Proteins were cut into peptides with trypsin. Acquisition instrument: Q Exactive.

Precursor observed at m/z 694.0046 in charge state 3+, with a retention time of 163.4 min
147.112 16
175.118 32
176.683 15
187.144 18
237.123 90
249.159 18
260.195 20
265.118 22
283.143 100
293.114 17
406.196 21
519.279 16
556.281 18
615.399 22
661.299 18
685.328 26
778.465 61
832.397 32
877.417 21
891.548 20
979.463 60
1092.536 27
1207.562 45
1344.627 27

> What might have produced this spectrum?
  FYQSPLHDIFFESFFR [99%]

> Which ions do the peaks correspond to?
a2 at 283.143, y7 at 979.463, y9 at 1207.562, y6 at 832.397, y1 at 175.118, y10 at 1344.627, y8 at 1092.536, y5 at 685.328, y4 at 556.281

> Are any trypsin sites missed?
None.